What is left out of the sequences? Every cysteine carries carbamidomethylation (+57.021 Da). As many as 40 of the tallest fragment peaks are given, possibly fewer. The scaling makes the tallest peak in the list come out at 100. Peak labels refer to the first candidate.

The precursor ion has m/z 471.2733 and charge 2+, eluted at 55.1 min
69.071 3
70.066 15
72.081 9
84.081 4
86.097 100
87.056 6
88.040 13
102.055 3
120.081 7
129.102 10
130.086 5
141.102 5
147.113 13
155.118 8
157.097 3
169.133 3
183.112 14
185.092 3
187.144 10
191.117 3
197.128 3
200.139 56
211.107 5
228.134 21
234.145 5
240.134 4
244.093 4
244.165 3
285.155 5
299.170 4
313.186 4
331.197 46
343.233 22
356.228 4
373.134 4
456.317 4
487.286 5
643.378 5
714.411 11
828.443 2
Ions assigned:
147.113	y1 +K
234.145	y2 +S
331.197	y3 +P
487.286	y5 +GV
643.378	y7 +GV
714.411	y8 +A
228.134	b2 +NL
299.170	b3 +A
129.102	y1-H2O
130.086	y1-NH3
313.186	y3-H2O
211.107	b2-NH3
87.056	a1
200.139	a2
157.097	int(GV)
169.133	int(VP-CO)
185.092	int(PS)
197.128	int(VP)
285.155	int(AGVG)
70.066	immonium P
72.081	immonium V
84.081	immonium K-NH3
86.097	immonium L/I
Call: NLAGVGVPSK - 99%
Elemental formula: C41H72N12O13
Theoretical neutral mass: 940.5342 Da
Mass error: -2.3 ppm
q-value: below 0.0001
Stretches of unproven order: N1-L2, G4-V5, G6-V7

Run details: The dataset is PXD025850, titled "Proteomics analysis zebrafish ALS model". The specimen is from Danio rerio. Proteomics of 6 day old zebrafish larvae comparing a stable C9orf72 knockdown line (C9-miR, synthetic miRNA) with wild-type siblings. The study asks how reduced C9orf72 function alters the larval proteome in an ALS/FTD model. Experimental condition: material: whole larvae; time: 6 days post fertilization. Proteins were subjected to digestion with trypsin. Mass spectrometer used: Q Exactive.